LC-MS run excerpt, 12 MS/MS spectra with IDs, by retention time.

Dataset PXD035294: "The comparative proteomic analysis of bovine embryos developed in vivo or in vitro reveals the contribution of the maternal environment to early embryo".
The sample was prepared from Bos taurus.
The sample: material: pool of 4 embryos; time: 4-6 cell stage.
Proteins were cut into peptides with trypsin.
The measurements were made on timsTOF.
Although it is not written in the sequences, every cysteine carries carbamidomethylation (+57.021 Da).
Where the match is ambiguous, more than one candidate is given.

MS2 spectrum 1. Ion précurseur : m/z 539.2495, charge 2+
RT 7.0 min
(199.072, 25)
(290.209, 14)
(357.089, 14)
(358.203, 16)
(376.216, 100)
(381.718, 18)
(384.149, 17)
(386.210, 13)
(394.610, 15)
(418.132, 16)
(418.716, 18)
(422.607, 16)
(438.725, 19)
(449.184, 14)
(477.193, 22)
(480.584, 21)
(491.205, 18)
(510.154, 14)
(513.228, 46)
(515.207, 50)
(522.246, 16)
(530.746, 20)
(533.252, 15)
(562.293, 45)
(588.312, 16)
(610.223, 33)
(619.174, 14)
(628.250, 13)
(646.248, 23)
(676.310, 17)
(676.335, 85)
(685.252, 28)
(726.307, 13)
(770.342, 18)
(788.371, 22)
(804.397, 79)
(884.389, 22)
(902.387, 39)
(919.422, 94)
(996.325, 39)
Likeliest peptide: GTDQNWTQK - 0.99
Intensity explained: 44% | Organism: Bos taurus | Observed mass: 1076.484 Da
Peak assignments: 376.216 (y3), 919.422 (y7), 676.335 (y5), 804.397 (y6), 562.293 (y4), 902.387 (y7-NH3), 685.252 (b6-NH3), 384.149 (b4-H2O), 358.203 (y3-H2O)

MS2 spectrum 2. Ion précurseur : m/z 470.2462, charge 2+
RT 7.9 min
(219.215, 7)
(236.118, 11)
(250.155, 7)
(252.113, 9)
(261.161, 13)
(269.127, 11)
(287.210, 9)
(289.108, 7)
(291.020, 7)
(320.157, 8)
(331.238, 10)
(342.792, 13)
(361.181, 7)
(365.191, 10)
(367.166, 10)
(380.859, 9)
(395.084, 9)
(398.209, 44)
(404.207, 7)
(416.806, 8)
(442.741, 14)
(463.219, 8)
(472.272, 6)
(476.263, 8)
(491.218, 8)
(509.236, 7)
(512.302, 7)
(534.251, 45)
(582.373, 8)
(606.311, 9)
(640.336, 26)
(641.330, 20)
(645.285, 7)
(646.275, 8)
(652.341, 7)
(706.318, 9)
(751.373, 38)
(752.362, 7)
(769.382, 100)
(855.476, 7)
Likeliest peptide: GLEELHGGK - 0.98
Intensity explained: 43% | Organism: Bos taurus | Observed mass: 938.478 Da
Peak assignments: 769.382 (y7), 398.209 (y4), 751.373 (y7-H2O), 640.336 (y6), 261.161 (y3), 365.191 (internal-LHGG), 509.236 (internal-EELH), 752.362 (y7-NH3)

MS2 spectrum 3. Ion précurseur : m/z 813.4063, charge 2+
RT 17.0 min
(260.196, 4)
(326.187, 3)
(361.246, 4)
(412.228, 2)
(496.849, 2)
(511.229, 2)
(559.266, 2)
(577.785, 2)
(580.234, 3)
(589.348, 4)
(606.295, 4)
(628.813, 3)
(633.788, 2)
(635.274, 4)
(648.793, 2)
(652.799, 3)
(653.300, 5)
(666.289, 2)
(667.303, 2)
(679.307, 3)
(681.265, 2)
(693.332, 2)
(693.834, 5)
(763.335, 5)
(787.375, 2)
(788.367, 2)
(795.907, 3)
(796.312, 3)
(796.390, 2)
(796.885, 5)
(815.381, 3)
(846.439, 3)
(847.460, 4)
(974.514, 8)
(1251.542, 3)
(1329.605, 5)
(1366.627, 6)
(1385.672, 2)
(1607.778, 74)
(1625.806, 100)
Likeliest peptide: QIESGHQQEVETLK - 0.90
Intensity explained: 45% | Organism: Bos taurus | Observed mass: 1624.798 Da
Peak assignments: 1625.806 (p), 974.514 (y8), 1366.627 (b12), 763.335 (b7-NH3), 260.196 (y2), 589.348 (y5), 635.274 (b6-NH3), 361.246 (y3)

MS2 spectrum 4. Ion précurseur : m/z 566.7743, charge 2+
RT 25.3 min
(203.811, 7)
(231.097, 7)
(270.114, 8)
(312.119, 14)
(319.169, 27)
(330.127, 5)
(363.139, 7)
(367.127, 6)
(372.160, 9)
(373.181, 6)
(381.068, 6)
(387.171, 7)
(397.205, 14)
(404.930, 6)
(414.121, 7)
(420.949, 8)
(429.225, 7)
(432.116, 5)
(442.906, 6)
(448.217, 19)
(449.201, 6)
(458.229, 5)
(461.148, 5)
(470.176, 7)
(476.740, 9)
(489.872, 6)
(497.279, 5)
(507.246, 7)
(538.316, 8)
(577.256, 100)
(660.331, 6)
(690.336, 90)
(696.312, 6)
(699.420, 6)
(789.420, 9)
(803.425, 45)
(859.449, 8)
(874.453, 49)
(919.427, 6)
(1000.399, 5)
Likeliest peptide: EEALLEEGSR - 0.99
Intensity explained: 63% | Organism: Bos taurus | Observed mass: 1131.534 Da
Peak assignments: 577.256 (y5), 690.336 (y6), 874.453 (y8), 803.425 (y7), 319.169 (y3), 448.217 (y4), 312.119 (b3-H2O), 231.097 (a2), 429.225 (y8-NH3++), 330.127 (b3)

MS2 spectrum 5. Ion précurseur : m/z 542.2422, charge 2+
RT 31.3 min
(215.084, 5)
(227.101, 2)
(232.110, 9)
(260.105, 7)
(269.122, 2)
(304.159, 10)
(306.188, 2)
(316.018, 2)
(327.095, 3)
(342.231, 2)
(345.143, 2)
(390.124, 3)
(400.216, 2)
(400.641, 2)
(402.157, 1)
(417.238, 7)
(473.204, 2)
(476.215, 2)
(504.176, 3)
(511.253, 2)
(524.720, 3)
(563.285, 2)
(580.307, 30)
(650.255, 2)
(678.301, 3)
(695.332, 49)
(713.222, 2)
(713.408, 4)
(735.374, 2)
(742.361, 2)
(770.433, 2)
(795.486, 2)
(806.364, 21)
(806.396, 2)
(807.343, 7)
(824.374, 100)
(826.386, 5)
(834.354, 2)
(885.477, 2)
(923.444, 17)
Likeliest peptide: CVEDYIER - 0.99
Intensity explained: 82% | Organism: Bos taurus | Observed mass: 1082.470 Da
Peak assignments: 824.374 (y6), 695.332 (y5), 580.307 (y4), 806.364 (y6-H2O), 923.444 (y7), 304.159 (y2), 232.110 (a2), 807.343 (y6-NH3), 260.105 (b2), 417.238 (y3), 504.176 (b4), 678.301 (y5-NH3), 563.285 (y4-NH3), 400.216 (y3-NH3)

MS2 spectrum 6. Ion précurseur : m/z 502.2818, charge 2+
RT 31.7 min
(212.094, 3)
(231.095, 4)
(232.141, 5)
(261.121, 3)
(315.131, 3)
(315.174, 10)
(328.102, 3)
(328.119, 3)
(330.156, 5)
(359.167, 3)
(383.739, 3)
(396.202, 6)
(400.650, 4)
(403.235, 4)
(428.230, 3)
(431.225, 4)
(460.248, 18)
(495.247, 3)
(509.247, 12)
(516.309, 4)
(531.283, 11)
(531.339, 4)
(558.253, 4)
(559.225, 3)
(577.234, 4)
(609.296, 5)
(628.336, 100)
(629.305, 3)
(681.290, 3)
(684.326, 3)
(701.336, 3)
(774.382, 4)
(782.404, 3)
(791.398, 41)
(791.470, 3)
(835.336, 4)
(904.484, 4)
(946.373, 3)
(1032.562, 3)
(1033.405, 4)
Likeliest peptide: VLYPAVEGR - 0.99
Intensity explained: 62% | Organism: Bos taurus | Observed mass: 1002.549 Da
Peak assignments: 628.336 (y6), 791.398 (y7), 460.248 (y4), 531.283 (y5), 396.202 (y7++), 232.141 (y2), 431.225 (internal-YPAV), 904.484 (y8), 261.121 (internal-YP)

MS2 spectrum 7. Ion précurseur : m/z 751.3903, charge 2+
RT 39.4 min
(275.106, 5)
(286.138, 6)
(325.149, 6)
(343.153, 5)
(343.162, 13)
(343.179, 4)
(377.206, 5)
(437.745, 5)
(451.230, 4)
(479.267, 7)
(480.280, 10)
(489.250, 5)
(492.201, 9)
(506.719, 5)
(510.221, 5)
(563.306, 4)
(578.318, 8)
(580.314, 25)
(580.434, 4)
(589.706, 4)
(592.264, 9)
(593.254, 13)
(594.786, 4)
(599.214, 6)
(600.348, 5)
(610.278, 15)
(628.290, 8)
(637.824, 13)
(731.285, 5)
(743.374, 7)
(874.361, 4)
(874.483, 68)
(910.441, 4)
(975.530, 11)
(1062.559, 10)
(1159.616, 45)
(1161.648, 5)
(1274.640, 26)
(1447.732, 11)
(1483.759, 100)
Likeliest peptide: QVDPSTPSLTVTEK - 0.90
Intensity explained: 52% | Organism: Bos taurus | Observed mass: 1500.766 Da
Peak assignments: 874.483 (y8), 1159.616 (y11), 1274.640 (y12), 580.314 (y11++), 610.278 (b6-H2O), 343.162 (b3), 637.824 (y12++), 975.530 (y9), 1062.559 (y10), 628.290 (b6), 479.267 (y9-H2O++), 286.138 (internal-PST), 325.149 (b3-H2O), 510.221 (b5-NH3), 437.745 (y8++)

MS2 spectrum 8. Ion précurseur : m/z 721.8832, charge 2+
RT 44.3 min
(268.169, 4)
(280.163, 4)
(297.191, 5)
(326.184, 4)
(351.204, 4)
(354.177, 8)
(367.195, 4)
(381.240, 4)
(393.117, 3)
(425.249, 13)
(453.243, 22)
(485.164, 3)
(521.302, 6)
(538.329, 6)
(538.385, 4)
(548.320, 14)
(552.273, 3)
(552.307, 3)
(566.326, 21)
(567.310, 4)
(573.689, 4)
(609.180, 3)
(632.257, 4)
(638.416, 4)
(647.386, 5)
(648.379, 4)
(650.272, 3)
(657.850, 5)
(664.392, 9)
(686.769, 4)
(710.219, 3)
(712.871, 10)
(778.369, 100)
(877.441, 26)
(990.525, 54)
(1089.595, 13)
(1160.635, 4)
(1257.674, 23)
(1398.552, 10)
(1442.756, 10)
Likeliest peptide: GAGPAVLVPEQGGYK - 0.99
Intensity explained: 78% | Organism: Bos taurus | Observed mass: 1441.752 Da
Peak assignments: 778.369 (y7), 990.525 (y9), 877.441 (y8), 1257.674 (y12), 453.243 (b6), 566.326 (b7), 548.320 (b7-H2O), 425.249 (a6), 1089.595 (y10), 712.871 (p-H2O++), 1442.756 (p), 354.177 (b5), 538.329 (a7), 657.850 (y13++), 647.386 (b8-H2O), 367.195 (y3), 1160.635 (y11), 552.273 (y5)

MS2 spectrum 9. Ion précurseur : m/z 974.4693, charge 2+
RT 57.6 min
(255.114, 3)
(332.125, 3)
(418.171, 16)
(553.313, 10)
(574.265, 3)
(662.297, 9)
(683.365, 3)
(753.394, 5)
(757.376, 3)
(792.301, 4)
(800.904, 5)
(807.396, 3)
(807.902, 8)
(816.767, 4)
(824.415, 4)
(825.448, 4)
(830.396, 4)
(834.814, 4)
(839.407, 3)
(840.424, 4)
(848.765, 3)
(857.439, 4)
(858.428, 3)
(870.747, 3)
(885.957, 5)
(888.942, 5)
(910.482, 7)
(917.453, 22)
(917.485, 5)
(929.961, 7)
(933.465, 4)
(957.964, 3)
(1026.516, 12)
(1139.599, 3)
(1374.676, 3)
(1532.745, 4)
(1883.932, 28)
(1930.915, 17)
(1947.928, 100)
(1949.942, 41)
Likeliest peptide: NGVM(+15.99)PFM(+15.99)LSVSAEHLQR - 0.99
Intensity explained: 53% | Organism: Bos taurus | Observed mass: 1946.924 Da
Peak assignments: 1947.928 (p), 917.453 (y16++), 418.171 (b4), 1026.516 (y9), 553.313 (y4), 662.297 (b6), 753.394 (y6), 888.942 (y15++), 840.424 (y7), 830.396 (y14-H2O++), 792.301 (b7-NH3), 757.376 (y13-NH3++), 839.407 (y14++), 807.396 (y14-CH4SO++), 1139.599 (y10)

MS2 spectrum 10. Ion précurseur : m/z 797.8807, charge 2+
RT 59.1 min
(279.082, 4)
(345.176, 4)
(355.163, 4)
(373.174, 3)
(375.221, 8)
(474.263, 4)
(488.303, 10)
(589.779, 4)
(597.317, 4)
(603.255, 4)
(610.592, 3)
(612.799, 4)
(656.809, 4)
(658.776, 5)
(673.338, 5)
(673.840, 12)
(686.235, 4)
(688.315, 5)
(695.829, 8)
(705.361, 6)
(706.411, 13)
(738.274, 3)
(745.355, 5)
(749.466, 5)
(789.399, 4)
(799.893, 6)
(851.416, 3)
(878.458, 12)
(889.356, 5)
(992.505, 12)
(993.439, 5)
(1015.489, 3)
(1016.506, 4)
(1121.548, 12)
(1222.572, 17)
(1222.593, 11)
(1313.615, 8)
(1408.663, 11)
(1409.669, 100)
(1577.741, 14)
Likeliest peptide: SVGETENGDAFLDLK - 0.99
Intensity explained: 34% | Organism: Bos taurus | Observed mass: 1593.747 Da
Peak assignments: 706.411 (y6), 1121.548 (y10), 992.505 (y9), 878.458 (y8), 1222.593 (y11), 1408.663 (y13), 488.303 (y4), 375.221 (y3), 695.829 (y13-H2O++), 889.356 (b9), 745.355 (y14-H2O++), 345.176 (a4), 355.163 (b4-H2O), 603.255 (b6), 373.174 (b4)

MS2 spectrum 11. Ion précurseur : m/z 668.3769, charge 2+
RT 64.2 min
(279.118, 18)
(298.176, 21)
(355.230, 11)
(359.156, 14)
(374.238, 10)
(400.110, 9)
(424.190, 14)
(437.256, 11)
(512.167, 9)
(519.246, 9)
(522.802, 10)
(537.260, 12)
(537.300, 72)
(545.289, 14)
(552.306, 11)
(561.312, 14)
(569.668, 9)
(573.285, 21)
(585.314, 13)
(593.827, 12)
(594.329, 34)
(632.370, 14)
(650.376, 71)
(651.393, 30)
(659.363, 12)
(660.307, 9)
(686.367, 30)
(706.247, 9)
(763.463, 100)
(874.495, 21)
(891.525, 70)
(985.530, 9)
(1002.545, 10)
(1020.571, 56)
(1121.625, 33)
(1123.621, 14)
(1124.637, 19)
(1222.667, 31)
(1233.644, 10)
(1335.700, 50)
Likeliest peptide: LTTEQILYNIK - 0.99
Intensity explained: 66% | Organism: Bos taurus | Observed mass: 1334.739 Da
Peak assignments: 763.463 (y6), 537.300 (y4), 650.376 (y5), 891.525 (y7), 1020.571 (y8), 1121.625 (y9), 1222.667 (y10), 686.367 (b6), 298.176 (b3-H2O), 874.495 (y7-NH3), 573.285 (b5), 561.312 (y9++), 359.156 (internal-TEQ), 545.289 (a5), 659.363 (p-H2O++), 355.230 (internal-QIL), 552.306 (y9-H2O++), 1002.545 (y8-H2O), 374.238 (y3)

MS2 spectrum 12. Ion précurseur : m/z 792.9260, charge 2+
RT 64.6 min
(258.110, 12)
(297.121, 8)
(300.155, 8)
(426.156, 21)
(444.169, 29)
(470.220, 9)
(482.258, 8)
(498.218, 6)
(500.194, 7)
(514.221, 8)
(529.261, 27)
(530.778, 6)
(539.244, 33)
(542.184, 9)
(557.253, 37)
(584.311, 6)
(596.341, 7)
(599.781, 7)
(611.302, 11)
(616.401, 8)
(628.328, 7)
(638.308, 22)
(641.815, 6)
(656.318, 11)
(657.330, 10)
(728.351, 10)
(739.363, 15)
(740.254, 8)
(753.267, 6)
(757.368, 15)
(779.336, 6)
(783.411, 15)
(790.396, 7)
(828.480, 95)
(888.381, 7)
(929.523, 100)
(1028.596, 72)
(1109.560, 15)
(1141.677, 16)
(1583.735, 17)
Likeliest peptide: EGAGELVTPDASVLVK - 0.90
Intensity explained: 75% | Organism: Bos taurus | Observed mass: 1583.837 Da
Peak assignments: 929.523 (y9), 828.480 (y8), 1028.596 (y10), 557.253 (b6), 539.244 (b6-H2O), 444.169 (b5), 529.261 (a6), 638.308 (b7-H2O), 426.156 (b5-H2O), 1141.677 (y11), 757.368 (b8), 739.363 (b8-H2O), 258.110 (b3), 656.318 (b7), 470.220 (internal-PDASV), 616.401 (y6), 300.155 (internal-GEL), 297.121 (b4-H2O), 628.328 (a7)